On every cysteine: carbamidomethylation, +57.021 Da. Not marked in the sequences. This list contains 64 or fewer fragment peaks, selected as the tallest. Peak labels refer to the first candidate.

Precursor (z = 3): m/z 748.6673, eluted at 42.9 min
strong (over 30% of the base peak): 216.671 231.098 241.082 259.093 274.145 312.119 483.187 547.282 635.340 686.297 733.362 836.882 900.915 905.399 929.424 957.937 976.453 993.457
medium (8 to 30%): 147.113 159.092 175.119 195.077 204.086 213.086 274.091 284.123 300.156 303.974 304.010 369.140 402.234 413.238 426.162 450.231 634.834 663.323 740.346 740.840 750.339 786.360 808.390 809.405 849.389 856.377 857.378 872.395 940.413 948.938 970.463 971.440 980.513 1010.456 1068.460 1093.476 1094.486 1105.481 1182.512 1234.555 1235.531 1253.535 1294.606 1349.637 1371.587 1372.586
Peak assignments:
175.119: y1
450.231: y4
547.282: y5
274.145: y5^2+
733.362: y6
905.399: y8
976.453: y9
1105.481: y10
1234.555: y11
1371.587: y12
686.297: y12^2+
786.360: y14^2+
836.882: y15^2+
872.395: y16^2+
900.915: y17^2+
929.424: y18^2+
957.937: y19^2+
993.457: y20^2+
259.093: b2
1010.456: b11
948.938: y19-18^2+
241.082: b2-18
312.119: b3-18
369.140: b4-18
426.162: b5-18
483.187: b6-18
231.098: a2
159.092: immonium W
1372.586: y12 isotope
Putative IDs:
1. EEAGGGATSIHEEAGDWPSSTR [99%]
Molecular formula: C92H138N28O38; Calculated monoisotopic mass: 2242.9727 Da; Intensity explained: 62%; Bonds covered: 16 of 21; Source protein: Tankyrase 1 binding protein 1 (TNKS1BP1, A0A3Q1N4H7); Residues: 620-641; Organism: Bos taurus

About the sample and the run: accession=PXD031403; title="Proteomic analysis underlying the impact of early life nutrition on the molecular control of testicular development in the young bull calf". In terms of species, the sample is from Bos taurus. Experimental condition: material: testes parenchyma. The peptides come from proteins digested with trypsin. Run on Q Exactive, fragmented with HCD.